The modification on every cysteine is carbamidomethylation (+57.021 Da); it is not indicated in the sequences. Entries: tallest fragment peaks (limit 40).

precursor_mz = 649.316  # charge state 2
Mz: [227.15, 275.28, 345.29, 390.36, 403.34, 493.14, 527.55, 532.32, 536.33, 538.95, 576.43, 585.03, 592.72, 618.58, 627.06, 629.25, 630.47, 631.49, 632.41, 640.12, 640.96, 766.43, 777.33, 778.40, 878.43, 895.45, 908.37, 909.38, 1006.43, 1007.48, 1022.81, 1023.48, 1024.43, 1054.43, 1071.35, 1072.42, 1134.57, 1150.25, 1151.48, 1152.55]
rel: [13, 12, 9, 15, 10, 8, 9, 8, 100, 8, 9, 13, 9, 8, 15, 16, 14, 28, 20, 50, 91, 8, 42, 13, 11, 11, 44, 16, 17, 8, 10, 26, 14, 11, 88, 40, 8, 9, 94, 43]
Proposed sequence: ILYMMNEQKQ
Reliability: firm
Also possible: none
Modifications: none
Chemical formula: C56H92N14O17S2
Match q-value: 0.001
Source protein: Putative phosphotransferase enzyme IIB component BB_0367 (BB_0367, O51340)
Protein positions: 83-92
Order not shown by the fragments: M5-N6
Peak identities:
227.15	b2
275.28	y2
390.36	b3
403.34	y3
493.14	a4
532.32	y4
536.33	y8++
576.43	b9++
592.72	y9++
629.25	y5-NH3
640.12	p-H2O++
766.43	b6
777.33	y6
778.40	y6 13C
878.43	b7-NH3
895.45	b7
908.37	y7
909.38	y7 13C
1006.43	b8-NH3
1007.48	b8-NH3 13C
1023.48	b8
1024.43	b8 13C
1054.43	y8-NH3
1071.35	y8
1072.42	y8 13C
1134.57	b9-NH3
1151.48	b9
1152.55	b9 13C

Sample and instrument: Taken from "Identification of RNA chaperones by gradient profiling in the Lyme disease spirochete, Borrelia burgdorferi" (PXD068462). Taxonomy: Borreliella burgdorferi. The sample: run type: fraction series; strain: B31-5A4; material: cell lysate; medium: BSK-II medium; extract: glycerol gradient 10-40% fraction; fraction: fraction 1. Proteolytic enzyme: trypsin. Fragment spectra were generated by CID and measured on LTQ Orbitrap Velos. The fragment scans are low resolution (about ±0.5 m/z).